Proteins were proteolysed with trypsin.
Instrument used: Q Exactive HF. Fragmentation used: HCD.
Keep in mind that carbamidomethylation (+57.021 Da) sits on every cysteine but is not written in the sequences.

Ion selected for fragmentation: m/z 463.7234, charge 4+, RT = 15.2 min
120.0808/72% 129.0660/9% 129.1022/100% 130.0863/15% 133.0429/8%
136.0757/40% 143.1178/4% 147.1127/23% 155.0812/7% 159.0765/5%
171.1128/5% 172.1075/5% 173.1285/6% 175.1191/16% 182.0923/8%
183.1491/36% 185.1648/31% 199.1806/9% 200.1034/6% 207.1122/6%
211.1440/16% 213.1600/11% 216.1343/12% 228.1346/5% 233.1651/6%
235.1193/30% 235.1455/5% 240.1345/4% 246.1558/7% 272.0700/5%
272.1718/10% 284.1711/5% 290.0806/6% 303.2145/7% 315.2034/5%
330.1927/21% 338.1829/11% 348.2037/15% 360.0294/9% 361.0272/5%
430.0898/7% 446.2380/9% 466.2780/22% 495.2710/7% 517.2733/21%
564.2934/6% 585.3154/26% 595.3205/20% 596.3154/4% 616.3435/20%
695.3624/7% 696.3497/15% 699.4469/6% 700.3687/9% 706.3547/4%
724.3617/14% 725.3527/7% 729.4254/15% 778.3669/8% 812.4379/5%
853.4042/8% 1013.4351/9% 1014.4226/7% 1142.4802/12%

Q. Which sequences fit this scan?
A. HPLFSKECEEEYRK (confidence 99%)

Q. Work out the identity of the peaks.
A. 147.11 -> y1, 303.21 -> y2, 466.28 -> y3, 595.32 -> y4, 724.36 -> y5, 853.40 -> y6, 1013.44 -> y7, 1142.48 -> y8, 235.12 -> b2, 348.20 -> b3, 495.27 -> b4, 129.10 -> y1-H2O, 130.09 -> y1-NH3, 706.35 -> y5-H2O, 330.19 -> b3-H2O, 564.29 -> b5-H2O, 120.08 -> F immonium, 133.04 -> C(cam) immonium, 136.08 -> Y immonium

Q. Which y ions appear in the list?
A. y1, y2, y3, y4, y5, y6, y7 and y8.

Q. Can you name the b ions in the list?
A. b2, b3 and b4.

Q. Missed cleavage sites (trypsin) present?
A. 2 skipped, after K6 and R13.

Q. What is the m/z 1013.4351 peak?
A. The ion at m/z 1013.4351 is y7, corresponding to the last 7 residues (CEEEYRK), charge 1+.